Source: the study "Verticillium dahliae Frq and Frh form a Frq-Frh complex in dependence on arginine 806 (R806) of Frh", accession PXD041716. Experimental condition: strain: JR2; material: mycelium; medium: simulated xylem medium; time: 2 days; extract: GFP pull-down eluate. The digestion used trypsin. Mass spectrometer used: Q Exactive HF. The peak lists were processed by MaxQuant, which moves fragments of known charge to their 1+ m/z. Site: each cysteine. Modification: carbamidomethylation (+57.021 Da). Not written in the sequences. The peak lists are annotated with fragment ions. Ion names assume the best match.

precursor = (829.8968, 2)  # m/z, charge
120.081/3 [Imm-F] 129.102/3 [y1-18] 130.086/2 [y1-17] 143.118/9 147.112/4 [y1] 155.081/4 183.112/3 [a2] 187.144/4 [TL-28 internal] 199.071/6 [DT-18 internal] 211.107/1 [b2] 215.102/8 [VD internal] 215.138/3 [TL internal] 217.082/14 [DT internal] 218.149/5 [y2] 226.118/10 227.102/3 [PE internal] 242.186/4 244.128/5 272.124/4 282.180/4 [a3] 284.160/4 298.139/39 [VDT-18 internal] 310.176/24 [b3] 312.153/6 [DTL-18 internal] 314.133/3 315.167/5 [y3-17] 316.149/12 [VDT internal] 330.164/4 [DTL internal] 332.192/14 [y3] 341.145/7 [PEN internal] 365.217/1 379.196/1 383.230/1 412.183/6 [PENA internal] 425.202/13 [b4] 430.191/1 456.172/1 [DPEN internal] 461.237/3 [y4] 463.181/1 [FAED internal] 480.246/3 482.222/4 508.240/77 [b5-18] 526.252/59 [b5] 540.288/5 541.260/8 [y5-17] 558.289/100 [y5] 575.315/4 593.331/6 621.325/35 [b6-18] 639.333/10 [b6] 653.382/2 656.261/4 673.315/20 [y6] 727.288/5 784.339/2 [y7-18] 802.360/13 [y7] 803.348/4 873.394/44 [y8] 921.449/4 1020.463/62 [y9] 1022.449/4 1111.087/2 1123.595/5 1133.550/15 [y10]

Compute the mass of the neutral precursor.
Evaluating 2 × (m/z − 1.00728) gives 1657.779 Da.

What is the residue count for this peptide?
The peptide is 15 residues long.

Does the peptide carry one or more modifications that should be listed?
Yes. Reportable: cyclisation to pyroglutamate on the N-terminus.

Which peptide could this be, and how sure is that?
(-17.03)-QVVDTLFAEDPENAK
Certainty: 99%

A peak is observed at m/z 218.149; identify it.
The ion observed at m/z 218.149 is y2. It represents the last 2 residues (AK), charge 1+.

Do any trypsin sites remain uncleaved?
There are none.

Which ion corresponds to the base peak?
The peak at m/z 558.289 is assigned to y5, which represents the last 5 residues (PENAK), charge 1+.

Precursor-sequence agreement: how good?
The calculated m/z equals 829.8990; accordingly, the error equals -2.7 ppm.